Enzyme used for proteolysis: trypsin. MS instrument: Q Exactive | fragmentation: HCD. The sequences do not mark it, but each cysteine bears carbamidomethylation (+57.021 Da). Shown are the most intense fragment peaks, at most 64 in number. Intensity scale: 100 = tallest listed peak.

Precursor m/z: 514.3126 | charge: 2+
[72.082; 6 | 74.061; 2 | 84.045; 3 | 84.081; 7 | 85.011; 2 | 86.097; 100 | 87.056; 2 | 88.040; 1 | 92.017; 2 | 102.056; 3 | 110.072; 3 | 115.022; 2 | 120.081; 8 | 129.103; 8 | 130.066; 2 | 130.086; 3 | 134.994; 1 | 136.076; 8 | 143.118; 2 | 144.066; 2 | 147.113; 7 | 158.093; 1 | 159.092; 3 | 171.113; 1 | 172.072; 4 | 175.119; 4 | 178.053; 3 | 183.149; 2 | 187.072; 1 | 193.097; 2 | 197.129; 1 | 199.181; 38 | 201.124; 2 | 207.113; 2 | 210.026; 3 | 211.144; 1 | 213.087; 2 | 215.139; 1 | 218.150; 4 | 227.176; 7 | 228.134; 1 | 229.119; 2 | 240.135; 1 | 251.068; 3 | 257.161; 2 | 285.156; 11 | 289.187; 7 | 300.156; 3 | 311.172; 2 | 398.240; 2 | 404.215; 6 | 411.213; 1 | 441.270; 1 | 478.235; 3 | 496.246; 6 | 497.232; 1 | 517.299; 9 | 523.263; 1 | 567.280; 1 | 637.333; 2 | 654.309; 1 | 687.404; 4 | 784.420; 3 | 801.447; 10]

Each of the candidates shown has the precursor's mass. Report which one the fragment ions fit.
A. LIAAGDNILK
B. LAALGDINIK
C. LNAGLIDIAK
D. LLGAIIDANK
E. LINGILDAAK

Select E (LINGILDAAK).

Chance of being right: 99%
Ions assigned: K-NH3 immonium at 84.08 | L/I immonium at 86.10 | N immonium at 87.06 | D immonium at 88.04 | y1-H2O at 129.10 | y1-NH3 at 130.09 | internal GI-CO at 143.12 | y1 at 147.11 | internal GI at 171.11 | internal NG at 172.07 | internal DA at 187.07 | a2 at 199.18 | y2-NH3 at 201.12 | y2 at 218.15 | b2 at 227.18 | internal IN at 228.13 | internal LD at 229.12 | internal ING at 285.16 | y3 at 289.19 | internal LDA at 300.16 | b4 at 398.24 | y4 at 404.22 | y5 at 517.30 | y7 at 687.40 | y8-NH3 at 784.42 | y8 at 801.45